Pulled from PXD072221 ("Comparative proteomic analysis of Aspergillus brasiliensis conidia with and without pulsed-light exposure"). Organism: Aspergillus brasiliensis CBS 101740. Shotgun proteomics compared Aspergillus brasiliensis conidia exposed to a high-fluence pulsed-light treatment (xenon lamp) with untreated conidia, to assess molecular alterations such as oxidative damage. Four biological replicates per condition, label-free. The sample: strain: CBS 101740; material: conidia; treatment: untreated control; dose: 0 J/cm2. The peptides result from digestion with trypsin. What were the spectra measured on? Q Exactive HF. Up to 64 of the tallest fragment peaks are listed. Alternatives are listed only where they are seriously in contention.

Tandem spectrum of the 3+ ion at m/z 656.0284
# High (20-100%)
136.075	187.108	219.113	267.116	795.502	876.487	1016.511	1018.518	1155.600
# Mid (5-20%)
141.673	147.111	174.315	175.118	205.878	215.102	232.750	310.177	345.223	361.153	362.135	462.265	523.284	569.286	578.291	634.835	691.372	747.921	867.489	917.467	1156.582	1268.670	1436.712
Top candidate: DVGSLLLLHTASGNKDGLR
Confidence: 99%
Calculated monoisotopic mass: 1965.0643 Da
Explained intensity: 55%
Fragment matches:
- 175.118: y1 +R
- 345.223: y3 +GL
- 917.467: y9
- 1018.518: y10 +T
- 1155.600: y11 +H
- 578.291: y11^2
- 1268.670: y12 +L
- 634.835: y12^2
- 691.372: y13^2 +L
- 747.921: y14^2 +L
- 876.487: y17^2 +GSL
- 215.102: b2 +DV
- 569.286: y11-H2O^2
- 867.489: y17-H2O^2
- 187.108: a2